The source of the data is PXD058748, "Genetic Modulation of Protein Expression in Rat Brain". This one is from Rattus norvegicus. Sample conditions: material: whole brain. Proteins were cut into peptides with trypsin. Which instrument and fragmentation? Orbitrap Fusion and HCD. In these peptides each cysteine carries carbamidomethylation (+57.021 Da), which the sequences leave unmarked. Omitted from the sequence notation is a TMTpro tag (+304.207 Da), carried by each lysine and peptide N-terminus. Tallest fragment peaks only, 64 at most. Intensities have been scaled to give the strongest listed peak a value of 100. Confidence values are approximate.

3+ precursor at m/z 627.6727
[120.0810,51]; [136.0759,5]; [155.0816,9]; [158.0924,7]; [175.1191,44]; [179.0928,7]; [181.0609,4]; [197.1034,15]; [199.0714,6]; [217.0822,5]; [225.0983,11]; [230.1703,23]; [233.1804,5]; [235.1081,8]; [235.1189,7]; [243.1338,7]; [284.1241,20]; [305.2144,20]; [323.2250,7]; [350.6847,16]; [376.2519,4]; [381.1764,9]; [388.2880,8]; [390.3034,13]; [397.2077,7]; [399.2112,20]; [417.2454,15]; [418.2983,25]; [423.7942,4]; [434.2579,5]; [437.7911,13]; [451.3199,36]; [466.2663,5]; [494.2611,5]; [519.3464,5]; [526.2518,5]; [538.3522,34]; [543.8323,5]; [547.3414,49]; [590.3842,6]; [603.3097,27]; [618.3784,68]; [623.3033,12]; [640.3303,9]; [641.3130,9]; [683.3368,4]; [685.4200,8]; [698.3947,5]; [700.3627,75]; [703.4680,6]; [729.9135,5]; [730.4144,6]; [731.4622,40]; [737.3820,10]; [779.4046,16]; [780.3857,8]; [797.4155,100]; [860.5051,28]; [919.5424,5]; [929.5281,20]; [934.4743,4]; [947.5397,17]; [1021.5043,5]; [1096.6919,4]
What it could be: {"LEALESHPPGELER": 0.99}
Elemental formula: C76[13C]7H134N20[15N]2O27
Monoisotopic mass: 1879.9964 Da
Mass error: -0.1 ppm
Share of listed intensity explained: 73%
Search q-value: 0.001
Source protein: RAB2, member RAS oncogene family-like (Ralgdsl2, A0ABZ3NN63)
Residues: 141-154
Species: Rattus norvegicus
Measured neutral mass: 1879.996 Da
Order taken from the database: G10-E11, L12-E13
Peak identities:
[120.0810,51] [unknown]; [136.0759,5] [unknown]; [155.0816,9] [int. PG]; [158.0924,7] [y1-NH3+]; [175.1191,44] [y1+]; [179.0928,7] [unknown]; [181.0609,4] [unknown]; [197.1034,15] [int. SH-CO]; [199.0714,6] [int. ES-H2O]; [217.0822,5] [int. ES]; [225.0983,11] [int. SH]; [230.1703,23] [unknown]; [233.1804,5] [unknown]; [235.1081,8] [unknown]; [235.1189,7] [int. HP]; [243.1338,7] [int. LE]; [284.1241,20] [int. PGE]; [305.2144,20] [intact tag]; [323.2250,7] [unknown]; [350.6847,16] [y6++]; [376.2519,4] [unknown]; [381.1764,9] [int. PPGE]; [388.2880,8] [unknown]; [390.3034,13] [a1+]; [397.2077,7] [int. PGEL]; [399.2112,20] [y7++]; [417.2454,15] [y3+]; [418.2983,25] [b1+]; [423.7942,4] [unknown]; [434.2579,5] [unknown]; [437.7911,13] [unknown]; [451.3199,36] [unknown]; [466.2663,5] [unknown]; [494.2611,5] [int. PPGEL]; [519.3464,5] [a2+]; [526.2518,5] [int. PGELE]; [538.3522,34] [unknown]; [543.8323,5] [unknown]; [547.3414,49] [b2+]; [590.3842,6] [a3+]; [603.3097,27] [y5+]; [618.3784,68] [b3+]; [623.3033,12] [int. PPGELE]; [640.3303,9] [unknown]; [641.3130,9] [unknown]; [683.3368,4] [y6-NH3+]; [685.4200,8] [unknown]; [698.3947,5] [unknown]; [700.3627,75] [y6+]; [703.4680,6] [a4+]; [729.9135,5] [unknown]; [730.4144,6] [unknown]; [731.4622,40] [b4+]; [737.3820,10] [unknown]; [779.4046,16] [y7-H2O+]; [780.3857,8] [y7-NH3+]; [797.4155,100] [y7+]; [860.5051,28] [b5+]; [919.5424,5] [a6+]; [929.5281,20] [b6-H2O+]; [934.4743,4] [y8+]; [947.5397,17] [b6+]; [1021.5043,5] [y9+]; [1096.6919,4] [unknown]